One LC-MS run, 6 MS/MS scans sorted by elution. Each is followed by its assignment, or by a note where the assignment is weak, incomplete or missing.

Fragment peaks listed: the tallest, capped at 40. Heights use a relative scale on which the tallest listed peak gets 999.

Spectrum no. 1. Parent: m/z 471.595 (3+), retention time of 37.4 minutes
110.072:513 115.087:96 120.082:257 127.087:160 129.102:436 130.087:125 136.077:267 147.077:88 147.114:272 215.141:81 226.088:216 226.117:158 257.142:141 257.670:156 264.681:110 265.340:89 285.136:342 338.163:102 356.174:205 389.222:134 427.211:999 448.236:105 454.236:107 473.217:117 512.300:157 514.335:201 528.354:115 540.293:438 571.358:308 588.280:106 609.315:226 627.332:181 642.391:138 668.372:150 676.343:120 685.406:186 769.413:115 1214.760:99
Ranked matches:
1. HFAALSTNGPK[+43.0058]VK | probable, 90%
Observed mass: 1411.763 Da
Peaks accounted for:
m/z 110.072: Imm-H
m/z 120.082: Imm-F
m/z 129.102: y1-H2O
m/z 130.087: y1-NH3
m/z 147.114: y1
m/z 257.142: a2
m/z 257.670: y4^2
m/z 285.136: b2
m/z 338.163: b3-H2O
m/z 356.174: b3
m/z 427.211: b4
m/z 512.300: a5
m/z 514.335: y4
m/z 540.293: b5
m/z 571.358: y5
m/z 609.315: b6-H2O
m/z 627.332: b6
m/z 668.372: y6-NH3
m/z 685.406: y6
m/z 769.413: y7-NH3

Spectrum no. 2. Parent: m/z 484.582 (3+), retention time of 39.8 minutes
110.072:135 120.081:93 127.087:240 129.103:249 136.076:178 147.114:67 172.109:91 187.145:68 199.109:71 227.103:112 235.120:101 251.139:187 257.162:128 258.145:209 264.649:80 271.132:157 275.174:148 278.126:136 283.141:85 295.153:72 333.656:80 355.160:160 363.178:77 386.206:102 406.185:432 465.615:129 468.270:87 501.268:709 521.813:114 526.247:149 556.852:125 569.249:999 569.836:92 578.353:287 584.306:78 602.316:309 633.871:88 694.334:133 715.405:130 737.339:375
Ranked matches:
1. [+43.0058]-PHQYPALTPEQK | probable, 90%
Observed mass: 1450.724 Da
Peaks accounted for:
m/z 110.072: Imm-H
m/z 129.103: y1-H2O
m/z 136.076: Imm-Y
m/z 147.114: y1
m/z 199.109: int TP
m/z 227.103: int PE
m/z 251.139: y4^2
m/z 257.162: y2-H2O
m/z 258.145: y2-NH3
m/z 275.174: y2
m/z 278.126: b2
m/z 333.656: b5^2
m/z 355.160: int PEQ
m/z 386.206: y3-H2O
m/z 406.185: b3
m/z 501.268: y4
m/z 526.247: int HQYP
m/z 569.249: b4
m/z 584.306: y5-H2O
m/z 602.316: y5
m/z 715.405: y6
m/z 737.339: b6

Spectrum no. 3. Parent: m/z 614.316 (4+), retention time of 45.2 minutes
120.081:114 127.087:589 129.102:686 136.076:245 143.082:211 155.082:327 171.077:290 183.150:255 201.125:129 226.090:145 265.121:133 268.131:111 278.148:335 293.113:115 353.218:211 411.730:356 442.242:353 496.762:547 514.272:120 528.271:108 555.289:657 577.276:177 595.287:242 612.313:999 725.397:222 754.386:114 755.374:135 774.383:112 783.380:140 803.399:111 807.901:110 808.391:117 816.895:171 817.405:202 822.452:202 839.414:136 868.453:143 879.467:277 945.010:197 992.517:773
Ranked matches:
1. GPPGSAGAP[+15.9949]GKDGLNGLP[+15.9949]GPIGP[+15.9949]P[+15.9949]GPR | outside chance, 30%
Observed mass: 2453.235 Da
Peaks accounted for:
m/z 127.087: a2
m/z 143.082: int P[+15.9949]G-CO
m/z 155.082: b2
m/z 171.077: int P[+15.9949]G
m/z 268.131: int P[+15.9949]GP
m/z 278.148: y5^2
m/z 411.730: y8^2
m/z 442.242: y4
m/z 496.762: y10^2
m/z 555.289: y5
m/z 577.276: b8-H2O
m/z 595.287: b8
m/z 612.313: y6
m/z 725.397: y7
m/z 807.901: b19-H2O^2
m/z 808.391: b19-NH3^2
m/z 816.895: b19^2
m/z 822.452: y8
m/z 879.467: y9
m/z 992.517: y10

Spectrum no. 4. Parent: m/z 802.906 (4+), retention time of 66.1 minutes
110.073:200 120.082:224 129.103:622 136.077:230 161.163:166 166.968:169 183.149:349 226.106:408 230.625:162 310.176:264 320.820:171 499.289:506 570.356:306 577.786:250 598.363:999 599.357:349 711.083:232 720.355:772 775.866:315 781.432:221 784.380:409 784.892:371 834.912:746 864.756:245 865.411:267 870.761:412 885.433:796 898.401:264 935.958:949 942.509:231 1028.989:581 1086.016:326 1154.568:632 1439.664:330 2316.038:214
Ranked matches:
1. VDKGVVPLAGTDGETTTQGLDGLSERCAQYK | probable, 90%
Observed mass: 3207.595 Da
Peaks accounted for:
m/z 129.103: y1-H2O
m/z 136.077: Imm-Y
m/z 310.176: y2
m/z 499.289: b5
m/z 577.786: y10^2
m/z 598.363: b6
m/z 720.355: y13^2
m/z 775.866: y14-NH3^2
m/z 784.380: y14^2
m/z 834.912: y15^2
m/z 935.958: y17^2
m/z 1028.989: y19^2
m/z 1154.568: y10

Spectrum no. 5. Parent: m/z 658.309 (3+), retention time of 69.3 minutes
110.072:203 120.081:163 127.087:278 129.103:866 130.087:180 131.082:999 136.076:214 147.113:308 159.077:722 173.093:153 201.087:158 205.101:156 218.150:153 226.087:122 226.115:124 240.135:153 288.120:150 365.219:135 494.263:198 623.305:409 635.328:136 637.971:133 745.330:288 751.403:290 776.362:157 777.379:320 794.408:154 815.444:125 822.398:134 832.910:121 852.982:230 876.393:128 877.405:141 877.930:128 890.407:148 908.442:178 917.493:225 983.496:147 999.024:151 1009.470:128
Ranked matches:
1. SAEAEKEMATMK[+43.0058]EEFAK | favoured, 75%
2. SAEAEK[+43.0058]EMATMKEEFAK | outside chance, 10%
Observed mass: 1971.905 Da
Peaks accounted for under the best match:
m/z 120.081: Imm-F
m/z 129.103: y1-H2O
m/z 130.087: y1-NH3
m/z 131.082: a2
m/z 147.113: y1
m/z 159.077: b2
m/z 173.093: int AT
m/z 201.087: int AE
m/z 218.150: y2
m/z 288.120: b3
m/z 365.219: y3
m/z 494.263: y4
m/z 623.305: y5
m/z 777.379: y6-NH3
m/z 794.408: y6
m/z 1009.470: y8-NH3

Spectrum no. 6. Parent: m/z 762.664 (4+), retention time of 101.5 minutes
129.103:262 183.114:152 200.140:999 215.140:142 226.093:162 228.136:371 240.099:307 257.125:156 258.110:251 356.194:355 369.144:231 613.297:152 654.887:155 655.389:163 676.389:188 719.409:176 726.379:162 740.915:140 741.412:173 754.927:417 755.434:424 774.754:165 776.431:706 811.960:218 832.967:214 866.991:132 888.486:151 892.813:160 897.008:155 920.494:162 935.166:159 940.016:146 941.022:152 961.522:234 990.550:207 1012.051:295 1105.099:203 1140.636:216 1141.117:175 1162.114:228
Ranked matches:
1. NLQQEIADLTEQIAEGGKAIHELEK[+43.0058]VK | outside chance, 15%
2. NLQQEIADLTEQIAEGGK[+43.0058]AIHELEKVK | outside chance, 15%
3. NLQQEIADLTEQIAEGGKAIHELEKVK[+43.0058] | outside chance, 5%
Observed mass: 3046.627 Da
Peaks accounted for under the best match:
m/z 129.103: y1-H2O
m/z 200.140: a2
m/z 215.140: int LT
m/z 228.136: b2
m/z 240.099: int QE-H2O
m/z 257.125: int QQ
m/z 258.110: int QE
m/z 356.194: b3
m/z 613.297: b5
m/z 676.389: y12^2
m/z 726.379: b6
m/z 740.915: y13^2
m/z 741.412: y13^2+i
m/z 774.754: y21^3
m/z 776.431: y14^2
m/z 832.967: y15^2
m/z 888.486: y16-NH3^2
m/z 897.008: y16^2
m/z 961.522: y17^2
m/z 1012.051: y18^2

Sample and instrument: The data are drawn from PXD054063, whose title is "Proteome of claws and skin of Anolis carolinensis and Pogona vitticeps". The study's record names Anolis carolinensis and Pogona vitticeps. The study tests whether genes linked to claws (hair keratin homologs and epidermal differentiation complex genes EDYM1 and EDCCs) are expressed as proteins in lizard claws. Claws or claw-bearing toes and skin of the green anole and bearded dragon were compared by shotgun proteomics. Tissue lysed in urea/thiourea/CHAPSO/DTT at 70 °C, homogenized, reduced, alkylated, SP3 bead cleanup, trypsin/LysC digestion, SPE; nano-LC Ultimate 3000 with Orbitrap Exploris 480 and FAIMS. Sample conditions: material: back skin. Enzyme used for proteolysis: trypsin. Data were collected with HCD fragmentation on Orbitrap Exploris 480.